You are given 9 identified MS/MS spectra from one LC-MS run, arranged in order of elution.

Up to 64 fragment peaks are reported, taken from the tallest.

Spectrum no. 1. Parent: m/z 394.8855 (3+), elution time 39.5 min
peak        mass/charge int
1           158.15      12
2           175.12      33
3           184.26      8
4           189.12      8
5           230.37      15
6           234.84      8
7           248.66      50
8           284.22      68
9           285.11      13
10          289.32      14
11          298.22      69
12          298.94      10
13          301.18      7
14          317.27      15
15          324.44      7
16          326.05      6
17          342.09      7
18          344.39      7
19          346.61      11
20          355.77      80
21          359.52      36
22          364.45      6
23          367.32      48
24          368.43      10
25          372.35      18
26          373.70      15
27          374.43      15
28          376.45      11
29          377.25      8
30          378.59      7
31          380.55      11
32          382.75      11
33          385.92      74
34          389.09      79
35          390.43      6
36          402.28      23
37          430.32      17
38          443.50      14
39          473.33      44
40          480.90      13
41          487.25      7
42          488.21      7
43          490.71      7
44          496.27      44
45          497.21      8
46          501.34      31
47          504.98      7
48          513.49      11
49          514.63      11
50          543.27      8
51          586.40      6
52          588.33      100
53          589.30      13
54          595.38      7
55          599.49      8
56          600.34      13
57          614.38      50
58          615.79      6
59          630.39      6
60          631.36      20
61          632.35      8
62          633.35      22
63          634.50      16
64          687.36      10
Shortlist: {"(tmt)-HEVDALNR": "near certain, 99%"}
Modifications: a TMT 6/10/11-plex tag on the N-terminus; Matched intensity: 50%; Cleavages seen: 6 of 7; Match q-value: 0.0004; Source protein: Coatomer subunit gamma (CopG) (PAPYR_2265, A0ABQ8UWT7); Precursor neutral mass: 1181.635 Da; Order taken from the database: L6-N7
Fragment matches: 158.15: y1-NH3, 175.12: y1, 184.26: b1++, 248.66: b2++, 289.32: y2 or b3-H2O++, 298.22: b3++, 344.39: y6++, 355.77: b4++, 367.32: b1, 368.43: b1 isotope, 389.09: p-H2O+++, 402.28: y3, 473.33: y4, 496.27: b2, 497.21: b2 isotope, 504.98: b7++, 588.33: y5, 589.30: y5 isotope, 595.38: b3, 687.36: y6

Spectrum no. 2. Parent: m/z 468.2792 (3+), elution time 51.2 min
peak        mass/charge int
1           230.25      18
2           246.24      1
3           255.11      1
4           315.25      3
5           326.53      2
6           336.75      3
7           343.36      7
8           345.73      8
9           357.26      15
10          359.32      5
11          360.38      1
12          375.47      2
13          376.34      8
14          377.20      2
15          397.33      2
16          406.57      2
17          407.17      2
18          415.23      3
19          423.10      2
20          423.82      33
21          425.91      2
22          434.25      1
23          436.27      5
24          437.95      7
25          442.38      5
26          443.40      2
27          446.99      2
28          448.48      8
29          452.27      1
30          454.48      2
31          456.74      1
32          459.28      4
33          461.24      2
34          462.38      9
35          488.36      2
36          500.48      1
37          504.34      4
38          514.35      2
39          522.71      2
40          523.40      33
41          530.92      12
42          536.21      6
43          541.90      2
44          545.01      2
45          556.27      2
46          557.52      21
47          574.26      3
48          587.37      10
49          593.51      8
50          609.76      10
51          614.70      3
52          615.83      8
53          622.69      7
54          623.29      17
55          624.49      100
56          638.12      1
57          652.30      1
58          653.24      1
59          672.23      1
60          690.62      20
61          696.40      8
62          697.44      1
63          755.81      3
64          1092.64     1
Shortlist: {"(tmt)-IVDRPGC(cam)K(tmt)": "near certain, 99%"}
Modifications: a TMT 6/10/11-plex tag on the N-terminus, carbamidomethylation on C7 and a TMT 6/10/11-plex tag on K8; Matched intensity: 35%; Cleavages seen: 7 of 7; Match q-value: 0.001; Source protein: Uridine kinase (PAPYR_9417, A0ABQ8UFN3); Precursor neutral mass: 1401.816 Da; Order taken from the database: none
Fragment matches: 343.36: b1, 345.73: y4++, 357.26: b4++, 359.32: y1-NH3, 360.38: y1-NH3 isotope, 376.34: y1, 377.20: y1 isotope, 423.82: y5++, 442.38: b2, 443.40: b2 isotope, 462.38: p-H2O+++, 530.92: y7++, 536.21: y2, 557.52: b3, 593.51: y3, 690.62: y4

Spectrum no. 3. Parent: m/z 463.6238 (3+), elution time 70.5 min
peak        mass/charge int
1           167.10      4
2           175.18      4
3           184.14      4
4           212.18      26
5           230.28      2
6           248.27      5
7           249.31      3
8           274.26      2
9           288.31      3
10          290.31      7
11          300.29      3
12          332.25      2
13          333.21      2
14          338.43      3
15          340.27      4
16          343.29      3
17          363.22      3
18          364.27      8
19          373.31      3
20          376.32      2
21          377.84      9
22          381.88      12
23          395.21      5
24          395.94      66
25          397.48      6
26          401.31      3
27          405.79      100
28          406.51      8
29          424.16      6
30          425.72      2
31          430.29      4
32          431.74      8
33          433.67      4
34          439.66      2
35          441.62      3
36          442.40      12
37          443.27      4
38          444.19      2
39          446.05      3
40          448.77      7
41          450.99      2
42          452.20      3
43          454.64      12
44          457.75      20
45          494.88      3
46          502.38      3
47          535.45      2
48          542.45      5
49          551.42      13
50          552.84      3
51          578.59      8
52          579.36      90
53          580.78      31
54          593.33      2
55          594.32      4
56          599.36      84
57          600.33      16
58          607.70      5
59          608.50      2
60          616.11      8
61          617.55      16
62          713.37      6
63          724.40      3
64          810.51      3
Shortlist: {"(tmt)-LVHPNPTIIR": "near certain, 99%"}
Modifications: a TMT 6/10/11-plex tag on the N-terminus; Matched intensity: 61%; Cleavages seen: 9 of 9; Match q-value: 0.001; Source protein: Nedd8 conjugating enzyme (PAPYR_7503, A0ABQ8UCY5); Precursor neutral mass: 1387.850 Da; Order taken from the database: none
Fragment matches: 175.18: y1, 288.31: y2, 300.29: y5++, 343.29: b1, 395.94: b5++, 401.31: y3, 405.79: y7++, 442.40: b2, 443.27: b2 isotope, 457.75: p-H2O+++, 502.38: y4, 551.42: b8++ or a3, 579.36: b3, 599.36: y5, 600.33: y5 isotope, 713.37: y6, 810.51: y7

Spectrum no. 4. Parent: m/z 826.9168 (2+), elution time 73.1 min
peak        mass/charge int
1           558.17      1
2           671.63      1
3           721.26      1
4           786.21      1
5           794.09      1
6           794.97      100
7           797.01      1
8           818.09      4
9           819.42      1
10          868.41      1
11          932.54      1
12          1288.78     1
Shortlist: {"(tmt)-AGAEIM(ox)NPTGSGFR": "very likely, 90%"}
Modifications: a TMT 6/10/11-plex tag on the N-terminus and oxidation on M6; Matched intensity: 0%; Cleavages seen: 0 of 13; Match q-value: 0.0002; Source protein: urocanate hydratase (PAPYR_5116, A0ABQ8UQS3); Precursor neutral mass: 1651.819 Da; Order taken from the database: A1-R14
Fragment matches: none made

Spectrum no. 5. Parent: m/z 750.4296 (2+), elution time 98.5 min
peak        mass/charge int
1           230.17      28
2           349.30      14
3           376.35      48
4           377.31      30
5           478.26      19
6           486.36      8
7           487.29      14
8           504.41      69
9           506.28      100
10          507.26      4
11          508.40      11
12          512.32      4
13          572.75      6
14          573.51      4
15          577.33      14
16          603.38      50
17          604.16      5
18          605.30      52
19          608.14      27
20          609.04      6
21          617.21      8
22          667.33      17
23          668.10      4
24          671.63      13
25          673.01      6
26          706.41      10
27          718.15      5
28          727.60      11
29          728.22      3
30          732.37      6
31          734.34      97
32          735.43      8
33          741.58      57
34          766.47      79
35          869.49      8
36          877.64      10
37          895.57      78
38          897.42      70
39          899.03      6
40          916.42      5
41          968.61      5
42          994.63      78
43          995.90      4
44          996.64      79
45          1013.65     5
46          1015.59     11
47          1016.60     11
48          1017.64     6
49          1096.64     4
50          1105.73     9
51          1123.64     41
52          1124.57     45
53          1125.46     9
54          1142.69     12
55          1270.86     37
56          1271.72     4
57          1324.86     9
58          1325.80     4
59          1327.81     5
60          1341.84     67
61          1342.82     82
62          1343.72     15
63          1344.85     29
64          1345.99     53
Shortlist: {"(tmt)-FEVEYVQK(tmt)": "near certain, 99%"}
Modifications: a TMT 6/10/11-plex tag on the N-terminus and a TMT 6/10/11-plex tag on K8; Matched intensity: 65%; Cleavages seen: 7 of 7; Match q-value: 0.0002; Source protein: DJ-1/PfpI domain-containing protein (PAPYR_1665, A0ABQ8UU51); Precursor neutral mass: 1498.845 Da; Order taken from the database: none
Fragment matches: 349.30: a1, 376.35: y1, 478.26: a2, 486.36: y2-H2O, 487.29: y2-NH3, 504.41: y2, 506.28: b2, 507.26: b2 isotope, 577.33: a3, 603.38: y3, 605.30: b3, 706.41: a4, 734.34: b4, 735.43: b4 isotope, 741.58: p-H2O++, 766.47: y4, 869.49: a5, 895.57: y5, 897.42: b5, 968.61: a6, 994.63: y6, 996.64: b6, 1096.64: a7, 1123.64: y7, 1124.57: b7, 1125.46: b7 isotope

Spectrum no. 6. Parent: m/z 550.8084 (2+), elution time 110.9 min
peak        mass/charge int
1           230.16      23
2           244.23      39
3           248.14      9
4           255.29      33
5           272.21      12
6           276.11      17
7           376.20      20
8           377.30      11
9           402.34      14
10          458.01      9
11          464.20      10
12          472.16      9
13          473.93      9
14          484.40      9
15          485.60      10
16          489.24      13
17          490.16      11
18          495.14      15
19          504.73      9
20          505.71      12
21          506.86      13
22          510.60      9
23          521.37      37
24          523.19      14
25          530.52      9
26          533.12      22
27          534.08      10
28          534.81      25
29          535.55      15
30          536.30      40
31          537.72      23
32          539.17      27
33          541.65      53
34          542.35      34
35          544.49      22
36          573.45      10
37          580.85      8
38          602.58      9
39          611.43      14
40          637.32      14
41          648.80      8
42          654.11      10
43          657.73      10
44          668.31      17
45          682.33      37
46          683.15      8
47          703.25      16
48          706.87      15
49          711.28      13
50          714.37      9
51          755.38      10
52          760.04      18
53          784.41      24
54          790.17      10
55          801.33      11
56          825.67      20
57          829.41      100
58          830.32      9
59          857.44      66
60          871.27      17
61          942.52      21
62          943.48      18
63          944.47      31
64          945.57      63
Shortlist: {"(tmt)-SFFAFPR": "very likely, 95%"}
Modifications: a TMT 6/10/11-plex tag on the N-terminus; Matched intensity: 22%; Cleavages seen: 5 of 6; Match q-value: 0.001; Source protein: Protein kinase domain-containing protein (PAPYR_13102, A0ABQ8U526); Precursor neutral mass: 1099.602 Da; Order taken from the database: P6-R7
Fragment matches: 272.21: y2, 464.20: b2, 541.65: p-H2O++, 611.43: b3, 637.32: y5, 682.33: b4, 683.15: b4 isotope, 784.41: y6, 829.41: b5, 830.32: b5 isotope

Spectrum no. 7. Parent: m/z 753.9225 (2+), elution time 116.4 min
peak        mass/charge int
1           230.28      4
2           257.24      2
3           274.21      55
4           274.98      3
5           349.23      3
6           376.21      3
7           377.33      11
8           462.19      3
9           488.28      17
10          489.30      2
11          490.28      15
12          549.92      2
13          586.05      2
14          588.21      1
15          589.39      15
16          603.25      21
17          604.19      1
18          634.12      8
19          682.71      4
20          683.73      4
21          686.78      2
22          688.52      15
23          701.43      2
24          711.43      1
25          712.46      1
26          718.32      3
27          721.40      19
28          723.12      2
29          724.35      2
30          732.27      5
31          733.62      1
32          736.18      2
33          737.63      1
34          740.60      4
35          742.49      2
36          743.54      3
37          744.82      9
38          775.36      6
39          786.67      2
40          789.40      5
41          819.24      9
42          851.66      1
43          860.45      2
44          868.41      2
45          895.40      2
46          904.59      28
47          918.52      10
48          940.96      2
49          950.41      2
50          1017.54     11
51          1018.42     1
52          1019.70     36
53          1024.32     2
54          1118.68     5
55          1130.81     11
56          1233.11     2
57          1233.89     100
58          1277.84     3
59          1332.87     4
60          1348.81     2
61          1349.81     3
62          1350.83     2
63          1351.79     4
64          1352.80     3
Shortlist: {"(tmt)-FIVVTDDVDVR": "near certain, 99%"}
Modifications: a TMT 6/10/11-plex tag on the N-terminus; Matched intensity: 76%; Cleavages seen: 10 of 10; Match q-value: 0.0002; Source protein: Trafficking protein particle complex subunit 2-like protein (PAPYR_3611, A0ABQ8UP46); Precursor neutral mass: 1505.830 Da; Order taken from the database: none
Fragment matches: 274.21: y2, 349.23: a1, 377.33: b1, 462.19: a2, 488.28: y4, 489.30: y4 isotope, 490.28: b2, 589.39: b3, 603.25: y5, 604.19: y5 isotope, 688.52: b4, 718.32: y6, 744.82: p-H2O++, 789.40: b5, 819.24: y7, 904.59: b6, 918.52: y8, 1017.54: y9, 1018.42: y9 isotope, 1019.70: b7, 1118.68: b8, 1130.81: y10, 1233.89: b9, 1332.87: b10

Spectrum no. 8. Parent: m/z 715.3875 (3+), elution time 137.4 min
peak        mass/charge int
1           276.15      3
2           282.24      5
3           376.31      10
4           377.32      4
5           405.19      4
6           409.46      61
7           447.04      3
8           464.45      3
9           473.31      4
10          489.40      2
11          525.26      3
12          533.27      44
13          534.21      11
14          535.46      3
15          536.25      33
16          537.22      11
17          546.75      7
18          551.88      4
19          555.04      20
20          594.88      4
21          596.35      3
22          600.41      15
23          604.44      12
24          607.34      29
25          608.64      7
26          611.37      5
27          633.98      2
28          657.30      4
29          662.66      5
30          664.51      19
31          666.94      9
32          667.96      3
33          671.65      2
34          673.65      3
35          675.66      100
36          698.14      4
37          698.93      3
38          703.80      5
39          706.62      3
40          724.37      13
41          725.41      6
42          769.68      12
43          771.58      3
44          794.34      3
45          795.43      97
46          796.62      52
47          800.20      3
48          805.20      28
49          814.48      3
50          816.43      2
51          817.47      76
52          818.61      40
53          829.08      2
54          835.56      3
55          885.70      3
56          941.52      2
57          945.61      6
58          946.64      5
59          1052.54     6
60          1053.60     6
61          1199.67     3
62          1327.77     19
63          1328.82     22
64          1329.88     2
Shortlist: {"(tmt)-AFYIAPC(cam)FQPLAC(cam)K(tmt)": "near certain, 99%"}
Modifications: a TMT 6/10/11-plex tag on the N-terminus, carbamidomethylation on C7, carbamidomethylation on C13 and a TMT 6/10/11-plex tag on K14; Matched intensity: 75%; Cleavages seen: 9 of 13; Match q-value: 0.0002; Source protein: Uncharacterized protein (PAPYR_7843, A0ABQ8UC05); Precursor neutral mass: 2143.141 Da; Order taken from the database: A1-Y3, P6-C7, P10-L11
Fragment matches: 376.31: y1, 409.46: y5++, 473.31: y6++, 536.25: y2, 537.22: y2 isotope, 546.75: y7++, 600.41: b8++, 607.34: y3, 611.37: b3, 664.51: b9++, 666.94: y9-NH3++, 675.66: y9++, 724.37: b4, 725.41: b4 isotope, 769.68: b11++, 795.43: b5, 796.62: b5 isotope, 805.20: b12++, 817.47: y5, 818.61: y5 isotope, 945.61: y6, 946.64: y6 isotope, 1052.54: b7, 1199.67: b8, 1327.77: b9

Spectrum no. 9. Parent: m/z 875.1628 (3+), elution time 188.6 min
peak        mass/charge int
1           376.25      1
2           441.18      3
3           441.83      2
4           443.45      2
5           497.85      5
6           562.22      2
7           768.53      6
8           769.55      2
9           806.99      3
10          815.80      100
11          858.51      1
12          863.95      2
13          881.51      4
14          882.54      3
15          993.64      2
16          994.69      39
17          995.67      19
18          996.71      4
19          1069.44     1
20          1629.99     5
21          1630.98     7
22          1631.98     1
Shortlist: {"(tmt)-VNPLDLLPPSPFNLEWWK(tmt)": "very likely, 90%"}
Modifications: a TMT 6/10/11-plex tag on the N-terminus and a TMT 6/10/11-plex tag on K18; Matched intensity: 86%; Cleavages seen: 5 of 17; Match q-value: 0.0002; Source protein: DNA helicase (PAPYR_5678, A0ABQ8ULA4); Precursor neutral mass: 2622.467 Da; Order taken from the database: V1-N2, P3-D5, P8-W17
Fragment matches: 376.25: y1, 443.45: b2, 497.85: b7++, 768.53: b5, 769.55: b5 isotope, 815.80: y11++, 881.51: b6, 882.54: b6 isotope, 994.69: b7, 995.67: b7 isotope, 1629.99: y11

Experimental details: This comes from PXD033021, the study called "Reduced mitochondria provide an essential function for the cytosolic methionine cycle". The sample analysed here came from Paratrimastix pyriformis. Sample conditions: material: cells; tmt channels: differential centrifugation subcellular fractions (LOPIT). Proteolytic enzyme: trypsin. Instrument: Orbitrap Fusion, CID. Fragment tolerance: 0.5 m/z.